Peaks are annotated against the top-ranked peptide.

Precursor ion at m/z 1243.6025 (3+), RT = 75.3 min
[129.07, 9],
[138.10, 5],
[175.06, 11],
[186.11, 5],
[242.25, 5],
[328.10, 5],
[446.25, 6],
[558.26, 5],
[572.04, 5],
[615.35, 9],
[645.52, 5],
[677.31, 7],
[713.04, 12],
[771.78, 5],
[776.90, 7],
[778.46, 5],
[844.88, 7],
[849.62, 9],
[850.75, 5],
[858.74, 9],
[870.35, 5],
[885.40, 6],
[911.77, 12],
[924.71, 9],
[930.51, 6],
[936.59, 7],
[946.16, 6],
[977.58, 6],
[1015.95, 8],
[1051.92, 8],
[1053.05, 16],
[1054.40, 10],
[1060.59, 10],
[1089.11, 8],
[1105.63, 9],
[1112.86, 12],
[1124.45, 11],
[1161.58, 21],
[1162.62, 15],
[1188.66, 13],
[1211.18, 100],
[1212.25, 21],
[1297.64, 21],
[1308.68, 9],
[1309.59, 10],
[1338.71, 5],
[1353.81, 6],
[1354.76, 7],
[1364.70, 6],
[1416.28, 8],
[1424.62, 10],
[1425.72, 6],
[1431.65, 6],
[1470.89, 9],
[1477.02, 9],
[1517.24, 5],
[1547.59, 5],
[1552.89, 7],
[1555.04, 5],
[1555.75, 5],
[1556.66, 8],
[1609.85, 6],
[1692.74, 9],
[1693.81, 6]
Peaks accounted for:
558.26  y5
615.35  y6
778.46  y7
849.62  y8
1161.58  y12
1308.68  y13
1609.85  y16
1188.66  y23(2+)
1309.59  y25(2+)
1353.81  b12
677.31  b12(2+)
1424.62  b13
713.04  b13(2+)
858.74  b15(2+)
1060.59  b19(2+)
1211.18  b22(2+)
129.07  y1-18
242.25  y2-18
1364.70  y26-18(2+)
1015.95  b18-18(2+)
1431.65  b27-18(2+)
850.75  y8 isotope
1162.62  y12 isotope
1425.72  b13 isotope
Hits:
1. KAPSRLNSEEQLAQYMSDAGN[Deamidated]EFGPGTAYGNALIK - unlikely, 20%
2. KAPSRLNSEEQLAQYMSDAGNEFGPGTAYGNALIK via the M+1 peak - unlikely, 10%

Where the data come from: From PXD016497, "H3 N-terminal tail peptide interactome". The sample was obtained from Xenopus laevis. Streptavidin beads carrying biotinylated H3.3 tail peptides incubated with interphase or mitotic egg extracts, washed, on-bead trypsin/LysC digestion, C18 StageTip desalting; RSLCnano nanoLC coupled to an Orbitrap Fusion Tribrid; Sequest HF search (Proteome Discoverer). Sample conditions: material: egg extract; extract: biotinylated H3.3 N-terminal tail peptide pull-down, streptavidin beads. Digestion was done with trypsin. Fragmentation | HCD. The fragment scans are low resolution (about ±0.5 m/z).